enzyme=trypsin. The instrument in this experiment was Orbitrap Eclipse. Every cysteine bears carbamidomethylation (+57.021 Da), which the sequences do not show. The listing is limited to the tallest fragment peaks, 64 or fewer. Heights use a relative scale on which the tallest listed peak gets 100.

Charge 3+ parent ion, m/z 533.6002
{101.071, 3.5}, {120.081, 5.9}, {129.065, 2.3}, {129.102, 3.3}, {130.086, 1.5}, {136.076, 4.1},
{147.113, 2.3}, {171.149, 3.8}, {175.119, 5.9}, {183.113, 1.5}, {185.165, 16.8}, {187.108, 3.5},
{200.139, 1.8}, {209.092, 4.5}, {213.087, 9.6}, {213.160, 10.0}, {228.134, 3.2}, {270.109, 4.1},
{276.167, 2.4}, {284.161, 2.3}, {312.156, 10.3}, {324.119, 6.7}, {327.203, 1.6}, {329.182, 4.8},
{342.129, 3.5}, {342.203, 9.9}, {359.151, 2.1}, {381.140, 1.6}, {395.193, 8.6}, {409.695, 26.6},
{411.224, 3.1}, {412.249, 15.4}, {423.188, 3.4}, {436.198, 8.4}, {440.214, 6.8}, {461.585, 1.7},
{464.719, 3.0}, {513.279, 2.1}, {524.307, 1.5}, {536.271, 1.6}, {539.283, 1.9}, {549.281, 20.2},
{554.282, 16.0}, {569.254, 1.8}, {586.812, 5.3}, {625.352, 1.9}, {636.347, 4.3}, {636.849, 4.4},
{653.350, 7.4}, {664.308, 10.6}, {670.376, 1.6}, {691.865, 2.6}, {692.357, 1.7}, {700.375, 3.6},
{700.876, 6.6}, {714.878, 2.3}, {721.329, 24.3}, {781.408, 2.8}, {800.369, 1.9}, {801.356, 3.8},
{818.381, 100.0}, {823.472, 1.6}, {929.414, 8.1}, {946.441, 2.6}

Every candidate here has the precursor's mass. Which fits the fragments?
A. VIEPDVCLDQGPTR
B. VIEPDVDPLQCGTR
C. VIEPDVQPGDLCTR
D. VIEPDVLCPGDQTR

Option: C; peptide: VIEPDVQPGDLCTR.

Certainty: 99%
Identified fragments: 101.071 [imm(Q)]; 175.119 [y1]; 185.165 [a2]; 200.139 [internal VQ-CO]; 213.087 [internal PD]; 213.160 [b2]; 228.134 [internal VQ]; 270.109 [internal PGD]; 276.167 [y2]; 312.156 [internal PDV]; 324.119 [internal EPD-H2O]; 342.129 [internal EPD]; 342.203 [b3]; 409.695 [y7++]; 436.198 [y3]; 440.214 [internal PDVQ]; 464.719 [y8-H2O++]; 536.271 [b5-H2O]; 549.281 [y4]; 554.282 [b5]; 625.352 [a6]; 653.350 [b6]; 664.308 [y5]; 721.329 [y6]; 781.408 [b7]; 800.369 [y7-H2O]; 801.356 [y7-NH3]; 818.381 [y7]; 929.414 [y8-NH3]; 946.441 [y8]